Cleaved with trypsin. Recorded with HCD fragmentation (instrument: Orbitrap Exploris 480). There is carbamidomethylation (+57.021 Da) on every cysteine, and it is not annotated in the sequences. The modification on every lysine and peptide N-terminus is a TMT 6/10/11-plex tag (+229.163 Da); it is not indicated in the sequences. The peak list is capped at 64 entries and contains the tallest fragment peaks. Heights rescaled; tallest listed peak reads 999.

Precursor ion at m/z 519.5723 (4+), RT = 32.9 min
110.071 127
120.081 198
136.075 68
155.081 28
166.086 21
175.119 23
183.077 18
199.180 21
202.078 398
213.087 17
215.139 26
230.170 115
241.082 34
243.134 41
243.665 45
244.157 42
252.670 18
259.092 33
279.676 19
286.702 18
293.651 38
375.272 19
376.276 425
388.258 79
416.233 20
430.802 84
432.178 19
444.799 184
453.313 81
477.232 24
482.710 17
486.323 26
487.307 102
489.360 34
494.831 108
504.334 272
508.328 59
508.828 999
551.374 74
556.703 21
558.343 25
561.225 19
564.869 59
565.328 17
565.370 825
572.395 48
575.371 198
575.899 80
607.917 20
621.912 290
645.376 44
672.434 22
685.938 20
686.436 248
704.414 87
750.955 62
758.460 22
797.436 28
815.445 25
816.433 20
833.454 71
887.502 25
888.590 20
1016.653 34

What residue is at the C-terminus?
That is lysine (K).

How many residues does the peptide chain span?
Peptide length = 12 residues.

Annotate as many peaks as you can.
376.276 -> y1, 504.334 -> y2, 252.670 -> y2^2, 575.371 -> y3, 704.414 -> y4, 833.454 -> y5, 388.258 -> b3^2, 888.590 -> b4, 444.799 -> b4^2, 1016.653 -> b5, 508.828 -> b5^2, 565.370 -> b6^2, 621.912 -> b7^2, 686.436 -> b8^2, 750.955 -> b9^2, 486.323 -> y2-H2O, 487.307 -> y2-NH3, 244.157 -> y2-NH3^2, 558.343 -> y3-NH3, 279.676 -> y3-NH3^2, 815.445 -> y5-H2O, 816.433 -> y5-NH3, 215.139 -> int(LE-CO), 241.082 -> int(EE-H2O), 243.134 -> int(LE), 259.092 -> int(EE), 230.170 -> intact tag

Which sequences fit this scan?
KTSIQLLEEAQK
Confidence: secure

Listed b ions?
b3, b4, b5, b6, b7, b8 and b9.

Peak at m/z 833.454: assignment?
mz=833.454; ion=y5; description=the last 5 residues (EEAQK), charge 1+

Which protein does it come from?
Lon protease (lon, A0AAD0YWX3, Chryseobacterium indologenes), residues 64 to 75.

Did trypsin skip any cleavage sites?
The chain stayed uncut after K1, which makes 1.